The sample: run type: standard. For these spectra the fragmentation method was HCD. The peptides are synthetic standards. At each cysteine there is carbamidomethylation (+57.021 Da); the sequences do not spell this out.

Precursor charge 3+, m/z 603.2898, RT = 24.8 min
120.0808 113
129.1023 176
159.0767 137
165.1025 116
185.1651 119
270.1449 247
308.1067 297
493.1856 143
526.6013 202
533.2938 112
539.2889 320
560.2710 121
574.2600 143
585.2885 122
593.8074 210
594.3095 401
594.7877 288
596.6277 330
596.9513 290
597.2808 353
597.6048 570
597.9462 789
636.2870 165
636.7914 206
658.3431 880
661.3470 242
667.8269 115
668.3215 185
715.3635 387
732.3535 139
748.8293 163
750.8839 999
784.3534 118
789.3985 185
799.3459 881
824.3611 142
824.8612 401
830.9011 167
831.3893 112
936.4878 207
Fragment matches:
y4: 533.2938
y5 +Q: 661.3470
y11++: 658.3431
y12++ +N: 715.3635
y13++ +A: 750.8839
y14++ +C: 830.9011
b2 +FC: 308.1067
b4 +AN: 493.1856
b10++: 574.2600
p-H2O+++: 597.2808
imm F: 120.0808
First choice: FCANPSDKQVQVCVR (0.90)
Formula: C75H122N24O24S2
Explained intensity: 34%
Residues whose order the peaks leave open: P5-V10, V12-R15